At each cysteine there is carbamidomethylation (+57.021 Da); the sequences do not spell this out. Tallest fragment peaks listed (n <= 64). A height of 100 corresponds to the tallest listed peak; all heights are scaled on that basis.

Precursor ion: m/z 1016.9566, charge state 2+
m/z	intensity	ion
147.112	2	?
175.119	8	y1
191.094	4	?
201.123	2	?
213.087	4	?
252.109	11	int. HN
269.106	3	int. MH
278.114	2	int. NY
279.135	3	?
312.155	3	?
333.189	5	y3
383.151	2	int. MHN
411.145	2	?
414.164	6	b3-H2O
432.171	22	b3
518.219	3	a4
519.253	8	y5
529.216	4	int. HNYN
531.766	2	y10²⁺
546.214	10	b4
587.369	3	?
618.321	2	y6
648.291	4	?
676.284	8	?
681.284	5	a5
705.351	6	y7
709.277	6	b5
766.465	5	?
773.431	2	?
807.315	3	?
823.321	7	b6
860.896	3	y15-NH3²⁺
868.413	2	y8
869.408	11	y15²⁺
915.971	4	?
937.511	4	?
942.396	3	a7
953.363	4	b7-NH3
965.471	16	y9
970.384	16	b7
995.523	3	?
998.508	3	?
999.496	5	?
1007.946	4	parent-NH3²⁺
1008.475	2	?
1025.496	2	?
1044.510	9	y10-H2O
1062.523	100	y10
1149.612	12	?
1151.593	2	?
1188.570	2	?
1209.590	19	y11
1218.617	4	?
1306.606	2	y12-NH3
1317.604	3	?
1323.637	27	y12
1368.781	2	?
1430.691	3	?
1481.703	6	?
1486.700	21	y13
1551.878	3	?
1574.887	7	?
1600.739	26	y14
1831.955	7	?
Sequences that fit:
* YMHNYNFPPYSVGETGR at M+1 (90%)
Mods: none | Molecular formula: C92H126N24O27S | Monoisotopic mass: 2030.8945 Da | Bond coverage: 13 of 16 | Order not fixed by the main ion series: Y1-M2, G13-E14, T15-G16

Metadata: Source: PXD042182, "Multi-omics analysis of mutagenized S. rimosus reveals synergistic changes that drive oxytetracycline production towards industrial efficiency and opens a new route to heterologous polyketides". Sample species: Streptomyces rimosus subsp. rimosus. The sample: material: cells. Proteins were digested with trypsin. Analysis was carried out on Q Exactive HF. The peak lists were processed by MaxQuant, which moves fragments of known charge to their 1+ m/z.